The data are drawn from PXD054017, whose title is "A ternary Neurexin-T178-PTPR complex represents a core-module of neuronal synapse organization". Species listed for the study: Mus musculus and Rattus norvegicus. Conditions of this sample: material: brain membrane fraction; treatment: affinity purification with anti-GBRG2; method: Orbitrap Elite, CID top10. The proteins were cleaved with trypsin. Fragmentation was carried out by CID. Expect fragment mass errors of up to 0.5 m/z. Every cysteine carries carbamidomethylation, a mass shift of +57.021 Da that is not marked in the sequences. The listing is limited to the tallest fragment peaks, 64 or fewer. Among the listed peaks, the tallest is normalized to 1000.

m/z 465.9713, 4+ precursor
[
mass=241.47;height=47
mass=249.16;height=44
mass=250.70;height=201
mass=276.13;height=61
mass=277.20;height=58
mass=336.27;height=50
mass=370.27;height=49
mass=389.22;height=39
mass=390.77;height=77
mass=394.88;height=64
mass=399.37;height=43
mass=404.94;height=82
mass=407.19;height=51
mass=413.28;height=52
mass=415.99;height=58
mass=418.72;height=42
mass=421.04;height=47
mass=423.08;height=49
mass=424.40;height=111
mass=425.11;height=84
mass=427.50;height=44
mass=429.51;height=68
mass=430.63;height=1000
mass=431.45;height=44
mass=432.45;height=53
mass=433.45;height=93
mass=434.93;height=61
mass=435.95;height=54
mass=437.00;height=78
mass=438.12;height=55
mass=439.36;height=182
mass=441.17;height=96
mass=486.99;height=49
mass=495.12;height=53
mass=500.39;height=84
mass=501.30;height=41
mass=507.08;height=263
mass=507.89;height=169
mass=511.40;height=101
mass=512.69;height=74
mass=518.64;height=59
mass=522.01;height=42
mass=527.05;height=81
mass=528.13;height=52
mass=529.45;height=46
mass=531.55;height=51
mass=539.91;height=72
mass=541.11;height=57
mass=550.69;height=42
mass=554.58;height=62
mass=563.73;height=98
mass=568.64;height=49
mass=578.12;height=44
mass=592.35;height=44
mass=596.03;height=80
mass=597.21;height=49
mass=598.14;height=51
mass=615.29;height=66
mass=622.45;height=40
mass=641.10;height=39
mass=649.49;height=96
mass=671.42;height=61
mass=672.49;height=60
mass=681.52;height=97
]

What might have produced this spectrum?
SRPGLCHM[+15.9949]YKDSHTR [99%]

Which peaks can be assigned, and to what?
250.70  y4(2+)
404.94  b7(2+)
413.28  y3
500.39  y4
511.40  b5
596.03  y9(2+)
671.42  b6
681.52  b11(2+)

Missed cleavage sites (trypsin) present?
Number missed: 1, directly after K10.

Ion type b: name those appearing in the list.
b5, b6, b7 and b11.

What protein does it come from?
Myelin basic protein (Mbp, P02688, Rattus norvegicus), residues 76 to 90 (shared; other genes: 1).

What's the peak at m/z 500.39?
It is y4 at m/z 500.39: the last 4 residues (SHTR), charge 1+.